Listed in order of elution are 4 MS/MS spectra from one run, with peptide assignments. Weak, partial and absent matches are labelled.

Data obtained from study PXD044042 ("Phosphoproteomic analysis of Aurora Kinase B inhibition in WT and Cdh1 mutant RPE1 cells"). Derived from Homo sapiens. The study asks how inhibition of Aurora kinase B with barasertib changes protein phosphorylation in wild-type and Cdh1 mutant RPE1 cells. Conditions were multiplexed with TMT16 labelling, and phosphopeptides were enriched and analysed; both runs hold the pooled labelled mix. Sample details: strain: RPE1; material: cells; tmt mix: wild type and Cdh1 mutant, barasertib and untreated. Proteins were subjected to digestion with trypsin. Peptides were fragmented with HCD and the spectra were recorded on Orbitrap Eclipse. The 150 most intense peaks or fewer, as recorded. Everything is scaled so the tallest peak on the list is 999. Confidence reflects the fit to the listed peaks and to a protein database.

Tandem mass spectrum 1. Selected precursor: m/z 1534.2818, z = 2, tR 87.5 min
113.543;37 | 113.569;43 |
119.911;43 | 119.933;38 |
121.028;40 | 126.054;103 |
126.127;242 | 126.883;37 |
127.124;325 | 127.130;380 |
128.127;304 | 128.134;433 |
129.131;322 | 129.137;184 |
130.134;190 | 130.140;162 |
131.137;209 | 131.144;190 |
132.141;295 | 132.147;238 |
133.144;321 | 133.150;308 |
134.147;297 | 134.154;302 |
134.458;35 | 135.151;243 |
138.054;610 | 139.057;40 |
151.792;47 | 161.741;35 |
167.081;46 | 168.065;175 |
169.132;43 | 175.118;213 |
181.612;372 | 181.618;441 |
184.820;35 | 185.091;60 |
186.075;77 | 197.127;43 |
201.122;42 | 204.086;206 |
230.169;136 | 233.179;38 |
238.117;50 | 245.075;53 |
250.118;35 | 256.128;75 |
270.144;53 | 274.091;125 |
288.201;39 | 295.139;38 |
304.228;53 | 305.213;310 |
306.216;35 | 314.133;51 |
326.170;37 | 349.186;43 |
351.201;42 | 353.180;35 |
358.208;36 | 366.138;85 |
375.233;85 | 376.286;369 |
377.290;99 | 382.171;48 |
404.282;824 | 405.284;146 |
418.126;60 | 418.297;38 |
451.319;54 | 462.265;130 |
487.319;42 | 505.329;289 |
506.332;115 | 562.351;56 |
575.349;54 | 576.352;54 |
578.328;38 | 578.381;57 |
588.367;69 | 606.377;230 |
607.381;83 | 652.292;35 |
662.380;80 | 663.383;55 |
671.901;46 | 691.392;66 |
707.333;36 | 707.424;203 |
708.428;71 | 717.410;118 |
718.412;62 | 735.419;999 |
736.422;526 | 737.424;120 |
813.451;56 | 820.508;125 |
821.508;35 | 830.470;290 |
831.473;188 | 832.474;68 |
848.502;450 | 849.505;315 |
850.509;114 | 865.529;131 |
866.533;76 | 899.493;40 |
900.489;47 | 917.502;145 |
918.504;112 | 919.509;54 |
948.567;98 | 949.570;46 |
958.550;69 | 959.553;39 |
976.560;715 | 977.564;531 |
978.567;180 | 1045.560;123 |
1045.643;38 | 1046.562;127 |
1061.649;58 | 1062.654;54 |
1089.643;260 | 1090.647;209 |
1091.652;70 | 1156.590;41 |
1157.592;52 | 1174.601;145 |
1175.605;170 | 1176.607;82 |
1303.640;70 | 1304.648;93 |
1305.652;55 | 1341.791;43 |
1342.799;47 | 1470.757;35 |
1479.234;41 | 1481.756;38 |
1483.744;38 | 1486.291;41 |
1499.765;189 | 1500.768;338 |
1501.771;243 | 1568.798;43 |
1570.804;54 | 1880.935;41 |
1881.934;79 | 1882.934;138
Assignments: 175.118 y1 | 288.201 y2 | 375.233 y3 | 462.265 y4 | 575.349 y5 | 662.380 y6 | 830.470 y8 | 917.502 y9 | 1045.560 y10 | 1174.601 y11 | 1303.640 y12 | 1499.765 y14 | 404.282 b1 | 505.329 b2 | 606.377 b3 | 735.419 b4 | 848.502 b5 | 976.560 b6 | 1089.643 b7 | 358.208 y3-NH3 | 813.451 y8-NH3 | 899.493 y9-H2O | 1156.590 y11-H2O | 1481.756 y14-H2O | 1880.935 y18-H3PO4 | 487.319 b2-H2O | 588.367 b3-H2O | 717.410 b4-H2O | 958.550 b6-H2O | 376.286 a1 | 578.381 a3 | 707.424 a4 | 820.508 a5 | 948.567 a6 | 1061.649 a7 | 167.081 PS-H2O internal | 169.132 PV-CO internal | 185.091 PS internal | 197.127 PV internal | 201.122 SL internal | 238.117 SPA-H2O internal | 256.128 SPA internal | 326.170 PVE internal | 305.213 tag ion | 126.127 tag reporter | 127.124 tag reporter | 127.130 tag reporter | 128.127 tag reporter | 128.134 tag reporter | 129.131 tag reporter | 129.137 tag reporter | 130.134 tag reporter | 130.140 tag reporter | 131.137 tag reporter | 131.144 tag reporter | 132.141 tag reporter | 132.147 tag reporter | 133.144 tag reporter | 133.150 tag reporter | 134.147 tag reporter | 134.154 tag reporter | 135.151 tag reporter | 306.216 tag ion 13C | 377.290 a1 13C | 405.284 b1 13C | 506.332 b2 13C | 607.381 b3 13C | 663.383 y6 13C | 708.428 a4 13C | 718.412 b4-H2O 13C | 736.422 b4 13C | 737.424 b4 13C2 | 821.508 a5 13C | 831.473 y8 13C | 832.474 y8 13C2 | 849.505 b5 13C | 850.509 b5 13C2 | 918.504 y9 13C | 919.509 y9 13C2 | 949.570 a6 13C | 959.553 b6-H2O 13C | 977.564 b6 13C | 978.567 b6 13C2 | 1046.562 y10 13C | 1062.654 a7 13C | 1090.647 b7 13C | 1091.652 b7 13C2 | 1157.592 y11-H2O 13C | 1175.605 y11 13C | 1176.607 y11 13C2 | 1304.648 y12 13C | 1305.652 y12 13C2 | 1500.768 y14 13C | 1501.771 y14 13C2 | 1881.934 y18-H3PO4 13C | 1882.934 y18-H3PO4 13C2
Leading candidate: (tmtpro)-VTTEIQLPSQS(ph)PVEEQSPASLSSLR (fair); or (tmtpro)-VTTEIQLPS(ph)QSPVEEQSPASLSSLR (speculative)
The peaks do not settle the modification site.
Protein match: LIM domain only protein 7 (LMO7, Q8WWI1)

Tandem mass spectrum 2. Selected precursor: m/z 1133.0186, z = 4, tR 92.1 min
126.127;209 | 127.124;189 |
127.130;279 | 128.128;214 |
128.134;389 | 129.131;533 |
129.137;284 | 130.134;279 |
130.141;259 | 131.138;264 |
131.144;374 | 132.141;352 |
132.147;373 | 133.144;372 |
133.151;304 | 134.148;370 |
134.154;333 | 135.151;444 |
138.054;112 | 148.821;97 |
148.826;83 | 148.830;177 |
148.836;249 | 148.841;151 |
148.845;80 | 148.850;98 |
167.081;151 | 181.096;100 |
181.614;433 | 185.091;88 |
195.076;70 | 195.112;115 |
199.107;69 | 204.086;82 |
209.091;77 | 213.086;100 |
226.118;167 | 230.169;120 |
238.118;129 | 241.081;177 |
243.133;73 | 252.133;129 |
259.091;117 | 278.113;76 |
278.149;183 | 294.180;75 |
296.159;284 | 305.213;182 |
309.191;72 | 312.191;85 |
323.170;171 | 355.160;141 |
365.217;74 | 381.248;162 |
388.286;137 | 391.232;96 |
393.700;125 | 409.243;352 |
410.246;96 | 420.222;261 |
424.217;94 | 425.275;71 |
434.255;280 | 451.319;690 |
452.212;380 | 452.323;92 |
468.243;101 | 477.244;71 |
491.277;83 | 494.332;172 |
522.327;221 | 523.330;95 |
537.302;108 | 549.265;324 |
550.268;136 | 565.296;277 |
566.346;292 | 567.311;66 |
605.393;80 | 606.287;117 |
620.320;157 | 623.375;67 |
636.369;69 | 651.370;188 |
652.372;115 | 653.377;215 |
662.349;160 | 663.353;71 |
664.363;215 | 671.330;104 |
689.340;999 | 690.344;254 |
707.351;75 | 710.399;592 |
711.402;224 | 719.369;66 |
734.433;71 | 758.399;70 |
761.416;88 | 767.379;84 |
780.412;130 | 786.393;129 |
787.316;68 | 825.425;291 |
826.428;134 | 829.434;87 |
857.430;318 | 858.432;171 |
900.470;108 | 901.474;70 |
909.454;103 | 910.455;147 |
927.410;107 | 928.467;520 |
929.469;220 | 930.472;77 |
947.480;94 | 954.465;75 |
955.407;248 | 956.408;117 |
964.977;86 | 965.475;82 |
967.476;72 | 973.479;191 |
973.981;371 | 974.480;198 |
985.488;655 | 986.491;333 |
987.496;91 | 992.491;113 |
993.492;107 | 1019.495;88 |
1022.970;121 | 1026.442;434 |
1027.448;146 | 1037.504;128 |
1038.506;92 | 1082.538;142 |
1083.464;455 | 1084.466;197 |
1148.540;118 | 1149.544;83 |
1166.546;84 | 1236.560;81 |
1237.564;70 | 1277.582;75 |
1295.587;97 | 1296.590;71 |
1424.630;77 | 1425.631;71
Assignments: 451.319 y1 | 566.346 y2 | 653.377 y3 | 710.399 y4 | 825.425 y5 | 954.465 y6 | 434.255 b1 | 491.277 b2 | 620.320 b3 | 787.316 b4 | 955.407 b6 | 1026.442 b7 | 1083.464 b8 | 1037.504 y7-H3PO4 | 1166.546 y8-H3PO4 | 1295.587 y9-H3PO4 | 1424.630 y10-H3PO4 | 973.479 y15-H3PO4²⁺ | 689.340 b4-H3PO4 | 786.393 b5-H3PO4 | 857.430 b6-H3PO4 | 928.467 b7-H3PO4 | 985.488 b8-H3PO4 | 1082.538 b9-H3PO4 | 927.410 a6 | 167.081 PS-H2O internal | 181.096 PT-H2O internal | 185.091 PS internal | 195.112 PP internal | 199.107 PT internal | 226.118 PQ internal | 241.081 EE-H2O internal | 243.133 EL internal | 252.133 GPP internal | 259.091 EE internal | 278.149 PPT-H2O internal | 294.180 PTL-H2O internal | 296.159 PPT internal | 312.191 PTL internal | 323.170 PPQ internal | 355.160 PQE internal | 409.243 PPTL internal | 420.222 PPPQ internal | 425.275 PTLL internal | 452.212 PPQE internal | 468.243 PQEL internal | 522.327 PPTLL internal | 549.265 PPPQE internal | 565.296 PPQEL internal | 567.311 PQELV internal | 651.370 PPTLLE internal | 662.349 PPPQEL internal | 664.363 PPQELV internal | 305.213 tag ion | 126.127 tag reporter | 127.124 tag reporter | 127.130 tag reporter | 128.128 tag reporter | 128.134 tag reporter | 129.131 tag reporter | 129.137 tag reporter | 130.134 tag reporter | 130.141 tag reporter | 131.138 tag reporter | 131.144 tag reporter | 132.141 tag reporter | 132.147 tag reporter | 133.144 tag reporter | 133.151 tag reporter | 134.148 tag reporter | 134.154 tag reporter | 135.151 tag reporter | 410.246 PPTL internal 13C | 452.323 y1 13C | 523.330 PPTLL internal 13C | 550.268 PPPQE internal 13C | 652.372 PPTLLE internal 13C | 663.353 PPPQEL internal 13C | 690.344 b4-H3PO4 13C | 711.402 y4 13C | 826.428 y5 13C | 858.432 b6-H3PO4 13C | 929.469 b7-H3PO4 13C | 930.472 b7-H3PO4 13C2 | 956.408 b6 13C | 973.981 y15-H3PO4²⁺ 13C | 974.480 y15-H3PO4²⁺ 13C2 | 986.491 b8-H3PO4 13C | 987.496 b8-H3PO4 13C2 | 1027.448 b7 13C | 1038.506 y7-H3PO4 13C | 1084.466 b8 13C | 1296.590 y9-H3PO4 13C | 1425.631 y10-H3PO4 13C
Leading candidate: (tmtpro)-EGES(ph)PAAGPPPQELVEEEPSAPPTLLEEET(ph)EDGSDK(tmtpro) (firm)
Bonds covered: 13 of 35
Protein match: Proline-, glutamic acid- and leucine-rich protein 1 (PELP1, Q8IZL8)

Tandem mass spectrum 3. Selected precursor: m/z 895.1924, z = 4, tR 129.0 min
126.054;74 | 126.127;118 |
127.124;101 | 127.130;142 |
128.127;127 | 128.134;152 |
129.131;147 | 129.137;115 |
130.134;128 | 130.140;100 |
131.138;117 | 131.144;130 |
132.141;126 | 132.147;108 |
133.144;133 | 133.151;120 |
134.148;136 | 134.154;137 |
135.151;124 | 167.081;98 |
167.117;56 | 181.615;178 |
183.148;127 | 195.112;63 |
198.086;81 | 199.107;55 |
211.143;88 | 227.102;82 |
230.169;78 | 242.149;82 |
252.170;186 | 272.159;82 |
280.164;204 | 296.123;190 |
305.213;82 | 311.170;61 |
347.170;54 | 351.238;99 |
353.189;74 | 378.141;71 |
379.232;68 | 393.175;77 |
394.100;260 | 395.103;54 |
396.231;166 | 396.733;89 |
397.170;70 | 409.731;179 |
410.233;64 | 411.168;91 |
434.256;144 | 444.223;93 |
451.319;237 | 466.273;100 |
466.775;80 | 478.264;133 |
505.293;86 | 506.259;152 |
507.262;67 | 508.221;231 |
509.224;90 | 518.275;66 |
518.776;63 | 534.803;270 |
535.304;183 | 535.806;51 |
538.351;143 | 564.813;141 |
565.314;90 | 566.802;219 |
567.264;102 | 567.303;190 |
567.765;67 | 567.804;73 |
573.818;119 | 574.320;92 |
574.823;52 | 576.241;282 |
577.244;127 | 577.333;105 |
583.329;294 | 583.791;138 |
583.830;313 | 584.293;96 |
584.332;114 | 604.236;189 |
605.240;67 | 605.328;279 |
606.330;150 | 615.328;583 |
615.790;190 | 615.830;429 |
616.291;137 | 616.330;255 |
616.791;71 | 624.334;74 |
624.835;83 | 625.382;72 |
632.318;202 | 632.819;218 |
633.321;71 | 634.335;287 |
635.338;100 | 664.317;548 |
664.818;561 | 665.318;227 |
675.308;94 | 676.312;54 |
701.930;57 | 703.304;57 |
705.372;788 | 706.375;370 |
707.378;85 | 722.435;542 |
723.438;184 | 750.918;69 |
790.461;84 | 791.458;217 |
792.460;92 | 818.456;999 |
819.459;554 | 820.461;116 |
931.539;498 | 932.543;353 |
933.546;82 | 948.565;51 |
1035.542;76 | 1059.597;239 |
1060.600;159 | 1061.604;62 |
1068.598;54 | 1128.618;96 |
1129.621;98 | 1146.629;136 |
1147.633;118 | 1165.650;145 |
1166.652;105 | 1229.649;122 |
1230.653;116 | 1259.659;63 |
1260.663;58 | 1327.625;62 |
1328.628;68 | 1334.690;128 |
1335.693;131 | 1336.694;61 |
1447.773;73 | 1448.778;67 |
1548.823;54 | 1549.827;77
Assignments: 451.319 y1 | 538.351 y2 | 625.382 y3 | 722.435 y4 | 567.264 y7²⁺ | 615.790 y8²⁺ | 1327.625 y9 | 664.317 y9²⁺ | 434.256 b1 | 505.293 b2 | 634.335 b3 | 705.372 b4 | 818.456 b5 | 931.539 b6 | 1059.597 b7 | 1146.629 b8 | 1334.690 b10 | 1447.773 b11 | 1548.823 b12 | 791.458 y5-H3PO4 | 396.231 y5-H3PO4²⁺ | 1035.542 y7-H3PO4 | 518.275 y7-H3PO4²⁺ | 566.802 y8-H3PO4²⁺ | 583.791 y8-CH4SO²⁺ | 1229.649 y9-H3PO4 | 615.328 y9-H3PO4²⁺ | 632.318 y9-CH4SO²⁺ | 1128.618 b8-H2O | 1259.659 b9-H2O | 790.461 a5 | 167.117 PP-CO internal | 183.148 PI-CO internal | 195.112 PP internal | 199.107 TP internal | 211.143 PI internal | 227.102 PE internal | 242.149 LQ internal | 272.159 GLT internal | 378.141 S(ph)PI internal | 394.100 PES(ph) internal | 604.236 PES(ph)PI internal | 703.304 PES(ph)PIV internal | 305.213 tag ion | 126.127 tag reporter | 127.124 tag reporter | 127.130 tag reporter | 128.127 tag reporter | 128.134 tag reporter | 129.131 tag reporter | 129.137 tag reporter | 130.134 tag reporter | 130.140 tag reporter | 131.138 tag reporter | 131.144 tag reporter | 132.141 tag reporter | 132.147 tag reporter | 133.144 tag reporter | 133.151 tag reporter | 134.148 tag reporter | 134.154 tag reporter | 135.151 tag reporter | 395.103 PES(ph) internal 13C | 396.733 y5-H3PO4²⁺ 13C | 518.776 y7-H3PO4²⁺ 13C | 567.303 y8-H3PO4²⁺ 13C | 567.765 y7²⁺ 13C | 567.804 y8-H3PO4²⁺ 13C2 | 584.293 y8-CH4SO²⁺ 13C | 605.240 PES(ph)PI internal 13C | 615.830 y9-H3PO4²⁺ 13C | 616.291 y8²⁺ 13C | 616.330 y9-H3PO4²⁺ 13C2 | 616.791 y8²⁺ 13C2 | 632.819 y9-CH4SO²⁺ 13C | 633.321 y9-CH4SO²⁺ 13C2 | 635.338 b3 13C | 664.818 y9²⁺ 13C | 665.318 y9²⁺ 13C2 | 706.375 b4 13C | 707.378 b4 13C2 | 723.438 y4 13C | 792.460 y5-H3PO4 13C | 819.459 b5 13C | 820.461 b5 13C2 | 932.543 b6 13C | 933.546 b6 13C2 | 1060.600 b7 13C | 1061.604 b7 13C2 | 1129.621 b8-H2O 13C | 1147.633 b8 13C | 1230.653 y9-H3PO4 13C | 1260.663 b9-H2O 13C | 1328.628 y9 13C | 1335.693 b10 13C | 1336.694 b10 13C2 | 1448.778 b11 13C | 1549.827 b12 13C
Leading candidate: (tmtpro)-EAEALLQSMGLTPES(ph)PIVPPPM(ox)S(ph)PSSK(tmtpro) (good); or (tmtpro)-EAEALLQSMGLT(ph)PESPIVPPPM(ox)S(ph)PSSK(tmtpro) (speculative)
The peaks do not settle the modification site.
Bonds covered: 18 of 26
Protein match: Isoform 2B of Cytoplasmic dynein 1 intermediate chain 2 (DYNC1I2, Q13409-2)

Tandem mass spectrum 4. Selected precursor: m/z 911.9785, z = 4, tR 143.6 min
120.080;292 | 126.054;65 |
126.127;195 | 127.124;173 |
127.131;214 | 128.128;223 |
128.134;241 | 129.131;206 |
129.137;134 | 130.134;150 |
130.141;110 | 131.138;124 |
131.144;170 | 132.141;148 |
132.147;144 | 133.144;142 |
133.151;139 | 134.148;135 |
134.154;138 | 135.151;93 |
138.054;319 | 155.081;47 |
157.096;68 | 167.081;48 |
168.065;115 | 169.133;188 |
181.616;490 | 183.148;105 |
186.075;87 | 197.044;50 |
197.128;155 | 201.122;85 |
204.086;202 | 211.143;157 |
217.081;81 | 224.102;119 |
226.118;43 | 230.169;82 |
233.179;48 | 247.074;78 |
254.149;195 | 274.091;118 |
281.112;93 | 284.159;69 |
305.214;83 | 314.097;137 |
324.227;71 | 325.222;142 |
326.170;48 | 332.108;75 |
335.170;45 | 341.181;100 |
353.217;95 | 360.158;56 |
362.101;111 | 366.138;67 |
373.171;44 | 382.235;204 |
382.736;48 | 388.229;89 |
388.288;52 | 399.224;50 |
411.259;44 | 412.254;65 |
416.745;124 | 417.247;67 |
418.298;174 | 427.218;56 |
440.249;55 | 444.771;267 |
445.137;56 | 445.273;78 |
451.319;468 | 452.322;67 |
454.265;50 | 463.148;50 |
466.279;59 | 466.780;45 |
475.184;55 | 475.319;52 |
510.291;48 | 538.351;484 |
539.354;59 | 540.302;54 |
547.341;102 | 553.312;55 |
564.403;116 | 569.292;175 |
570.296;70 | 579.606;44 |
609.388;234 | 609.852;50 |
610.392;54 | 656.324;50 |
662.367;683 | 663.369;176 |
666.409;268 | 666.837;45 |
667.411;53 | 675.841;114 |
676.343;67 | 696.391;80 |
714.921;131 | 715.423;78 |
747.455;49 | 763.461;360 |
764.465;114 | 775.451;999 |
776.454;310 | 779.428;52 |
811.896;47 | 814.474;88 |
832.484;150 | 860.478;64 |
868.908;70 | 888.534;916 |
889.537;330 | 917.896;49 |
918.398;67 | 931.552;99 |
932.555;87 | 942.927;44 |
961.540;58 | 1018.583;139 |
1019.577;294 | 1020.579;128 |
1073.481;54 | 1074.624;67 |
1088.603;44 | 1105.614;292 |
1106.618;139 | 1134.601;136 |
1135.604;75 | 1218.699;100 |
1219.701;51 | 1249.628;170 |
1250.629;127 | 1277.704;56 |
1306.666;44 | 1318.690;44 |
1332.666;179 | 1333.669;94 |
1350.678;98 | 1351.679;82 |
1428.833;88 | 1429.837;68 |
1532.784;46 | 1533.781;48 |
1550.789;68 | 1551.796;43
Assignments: 451.319 y1 | 538.351 y2 | 609.388 y3 | 666.409 y4 | 763.461 y5 | 382.235 y5²⁺ | 418.298 b1 | 547.341 b2 | 662.367 b3 | 775.451 b4 | 888.534 b5 | 1019.577 b6 | 1134.601 b7 | 1249.628 b8 | 1350.678 b9 | 1550.789 b11 | 832.484 y6-H3PO4 | 416.745 y6-H3PO4²⁺ | 931.552 y7-H3PO4 | 466.279 y7-H3PO4²⁺ | 1018.583 y8-H3PO4 | 1105.614 y9-H3PO4 | 553.312 y9-H3PO4²⁺ | 1218.699 y10-H3PO4 | 609.852 y10-H3PO4²⁺ | 1428.833 y12-H3PO4 | 714.921 y12-H3PO4²⁺ | 1332.666 b9-H2O | 1532.784 b11-H2O | 747.455 a4 | 155.081 PG internal | 157.096 VG internal | 169.133 PV-CO internal | 183.148 PL-CO internal | 197.128 PV internal | 201.122 LS internal | 211.143 PL internal | 217.081 DT internal | 226.118 PGA internal | 247.074 MD internal | 254.149 PVG internal | 284.159 SPV internal | 314.097 DDT-H2O internal | 324.227 PLL internal | 326.170 DPL internal | 332.108 DDT internal | 341.181 SPVG internal | 353.217 PVGV internal | 360.158 LMD internal | 362.101 MDD internal | 373.171 GVTD internal | 399.224 TLSP internal | 411.259 PLLS internal | 427.218 TDPL internal | 454.265 PVGVT internal | 463.148 MDDT internal | 475.184 LMDD internal | 569.292 PVGVTD internal | 305.214 tag ion | 126.127 tag reporter | 127.124 tag reporter | 127.131 tag reporter | 128.128 tag reporter | 128.134 tag reporter | 129.131 tag reporter | 129.137 tag reporter | 130.134 tag reporter | 130.141 tag reporter | 131.138 tag reporter | 131.144 tag reporter | 132.141 tag reporter | 132.147 tag reporter | 133.144 tag reporter | 133.151 tag reporter | 134.148 tag reporter | 134.154 tag reporter | 135.151 tag reporter | 382.736 y5²⁺ 13C | 417.247 y6-H3PO4²⁺ 13C | 452.322 y1 13C | 466.780 y7-H3PO4²⁺ 13C | 539.354 y2 13C | 570.296 PVGVTD internal 13C | 610.392 y3 13C | 663.369 b3 13C | 667.411 y4 13C | 715.423 y12-H3PO4²⁺ 13C | 764.465 y5 13C | 776.454 b4 13C | 889.537 b5 13C | 932.555 y7-H3PO4 13C | 1020.579 b6 13C | 1106.618 y9-H3PO4 13C | 1135.604 b7 13C | 1219.701 y10-H3PO4 13C | 1250.629 b8 13C | 1333.669 b9-H2O 13C | 1351.679 b9 13C | 1429.837 y12-H3PO4 13C | 1533.781 b11-H2O 13C | 1551.796 b11 13C
Leading candidate: (tmtpro)-LEDILMDDTLSPVGVTDPLLSSVS(ph)PGASK(tmtpro) (firm)
Bonds covered: 15 of 28
Protein match: Microphthalmia-associated transcription factor (MITF, O75030)